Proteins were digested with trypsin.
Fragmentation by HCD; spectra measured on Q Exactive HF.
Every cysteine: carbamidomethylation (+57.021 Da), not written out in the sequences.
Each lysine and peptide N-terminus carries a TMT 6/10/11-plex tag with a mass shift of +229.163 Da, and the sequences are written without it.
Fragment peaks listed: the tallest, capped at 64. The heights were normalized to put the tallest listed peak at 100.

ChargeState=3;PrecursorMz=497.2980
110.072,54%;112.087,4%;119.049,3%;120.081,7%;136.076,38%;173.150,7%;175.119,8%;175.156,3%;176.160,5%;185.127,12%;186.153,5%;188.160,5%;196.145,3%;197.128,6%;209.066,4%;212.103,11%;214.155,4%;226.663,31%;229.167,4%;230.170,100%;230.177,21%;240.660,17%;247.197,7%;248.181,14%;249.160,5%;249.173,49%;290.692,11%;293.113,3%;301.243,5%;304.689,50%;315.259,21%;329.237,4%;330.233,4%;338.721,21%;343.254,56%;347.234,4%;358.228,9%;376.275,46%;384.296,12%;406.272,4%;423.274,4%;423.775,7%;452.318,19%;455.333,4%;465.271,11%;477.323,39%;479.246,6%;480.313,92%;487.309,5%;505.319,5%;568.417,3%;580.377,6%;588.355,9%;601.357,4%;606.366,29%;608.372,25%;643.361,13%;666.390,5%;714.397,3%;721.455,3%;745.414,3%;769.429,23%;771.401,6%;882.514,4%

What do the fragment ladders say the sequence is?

Precursor (3+) at m/z 497.2980: neutral mass 1488.872 Da.

y ladder (C-terminus first), start = water + proton (19.018):
y1 376.275: +357.257 = K(+229.16)
y2 477.323: +101.048 = T
y3 606.366: +129.043 = E
y4 769.429: +163.063 = Y
y5 882.514: +113.085 = L/I
Between the last y ion and the whole peptide (MH+): 607.37 = a stretch of undetermined residues

The b ions, taken from the N-terminus, build up from a proton (1.007):
b1 343.254: +342.247 = L/I with the terminal +229.16
b2 480.313: +137.059 = H
b3 608.372: +128.059 = Q
b4 721.455: +113.083 = L/I

The matched peptide reads LHQLYETK and has a calculated mass of 1488.871 Da. The mass differences alone cannot distinguish L from I.

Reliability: 0.99
Marked peaks:
ion	m/z
intact tag	230.170
b2	480.313
b1	343.254
H immonium	110.072
b3²⁺	304.689
y1	376.275
y2	477.323
Y immonium	136.076
y3	606.366
b3	608.372
y4	769.429
a1	315.259
a2	452.318
b2²⁺	240.660
y3-H2O	588.355
a3	580.377
y5	882.514
internal YE	293.113
b4	721.455